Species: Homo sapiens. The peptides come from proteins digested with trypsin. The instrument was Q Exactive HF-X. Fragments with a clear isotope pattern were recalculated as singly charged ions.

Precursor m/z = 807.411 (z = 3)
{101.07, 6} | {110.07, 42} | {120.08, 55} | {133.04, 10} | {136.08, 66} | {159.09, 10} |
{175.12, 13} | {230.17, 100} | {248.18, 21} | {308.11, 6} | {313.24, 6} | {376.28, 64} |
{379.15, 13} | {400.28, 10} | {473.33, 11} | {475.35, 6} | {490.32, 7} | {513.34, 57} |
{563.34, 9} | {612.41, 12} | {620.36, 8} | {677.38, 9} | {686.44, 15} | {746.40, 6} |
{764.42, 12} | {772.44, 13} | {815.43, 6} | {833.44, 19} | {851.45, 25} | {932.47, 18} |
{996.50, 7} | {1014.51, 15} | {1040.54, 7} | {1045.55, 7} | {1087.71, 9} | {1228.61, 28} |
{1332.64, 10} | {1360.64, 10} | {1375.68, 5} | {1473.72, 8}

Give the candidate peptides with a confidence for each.
[TMT6plex]-GLYGGSSYVDFLC[Carbamidomethyl]C[Carbamidomethyl]VHK[TMT6plex], probability 99%

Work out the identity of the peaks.
376.28	y_1
513.34	y_2
612.41	y_3
772.44	y_4
932.47	y_5
1045.55	y_6
400.28	b_2
563.34	b_3
620.36	b_4
677.38	b_5
764.42	b_6
851.45	b_7
1014.51	b_8
1228.61	b_10
1375.68	b_11
746.40	b_6-H2O
833.44	b_7-H2O
996.50	b_8-H2O
110.07	imm(H)
120.08	imm(F)
133.04	imm(C(cam))
136.08	imm(Y)
230.17	intact tag

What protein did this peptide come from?
Protein transport protein Sec24D (SEC24D, O94855), residues 1009 to 1025.